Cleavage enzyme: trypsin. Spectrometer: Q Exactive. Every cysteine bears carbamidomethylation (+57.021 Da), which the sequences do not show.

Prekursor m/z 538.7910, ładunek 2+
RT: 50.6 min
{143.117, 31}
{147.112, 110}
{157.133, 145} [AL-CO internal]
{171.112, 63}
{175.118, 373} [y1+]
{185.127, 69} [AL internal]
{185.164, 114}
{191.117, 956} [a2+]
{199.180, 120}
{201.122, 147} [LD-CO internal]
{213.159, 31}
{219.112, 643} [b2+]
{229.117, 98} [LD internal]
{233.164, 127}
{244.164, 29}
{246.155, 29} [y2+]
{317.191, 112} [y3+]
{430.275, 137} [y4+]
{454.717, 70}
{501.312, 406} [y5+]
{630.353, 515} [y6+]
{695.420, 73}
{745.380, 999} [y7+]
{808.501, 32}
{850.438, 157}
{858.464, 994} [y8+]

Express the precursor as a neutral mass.
Computed: 1075.567 Da. Method: (m/z − 1.00728) × 2.

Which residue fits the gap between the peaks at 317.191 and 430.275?
Delta = 113.084; match: leucine or isoleucine (L/I) (residue mass 113.084).

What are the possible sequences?
1. AFLDEALAAR, probability 99%